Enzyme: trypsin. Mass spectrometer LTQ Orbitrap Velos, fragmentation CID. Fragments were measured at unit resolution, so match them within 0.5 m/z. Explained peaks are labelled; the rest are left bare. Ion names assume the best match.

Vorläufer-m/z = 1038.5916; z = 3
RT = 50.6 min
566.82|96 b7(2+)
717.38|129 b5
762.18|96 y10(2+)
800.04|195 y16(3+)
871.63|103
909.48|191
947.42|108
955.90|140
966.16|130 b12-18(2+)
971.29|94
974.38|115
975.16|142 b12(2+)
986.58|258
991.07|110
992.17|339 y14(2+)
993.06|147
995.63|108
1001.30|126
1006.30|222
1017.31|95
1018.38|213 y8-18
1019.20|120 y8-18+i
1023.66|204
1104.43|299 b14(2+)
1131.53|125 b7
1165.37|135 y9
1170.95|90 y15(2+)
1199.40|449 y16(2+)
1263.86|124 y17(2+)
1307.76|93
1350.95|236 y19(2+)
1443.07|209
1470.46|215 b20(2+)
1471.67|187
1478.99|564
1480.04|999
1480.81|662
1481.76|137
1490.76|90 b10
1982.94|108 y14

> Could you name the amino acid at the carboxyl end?
Arginine (R)

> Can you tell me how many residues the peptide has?
Length: 21 residues.

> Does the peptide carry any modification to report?
Yes. Present: a TMT 6/10/11-plex tag on the N-terminus, a TMT 6/10/11-plex tag on K7 and a TMT 6/10/11-plex tag on K12.

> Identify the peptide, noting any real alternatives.
[TMT6plex]-ALSSEGK[TMT6plex]PYVTK[TMT6plex]EELYQNLTR
Confidence: 0.99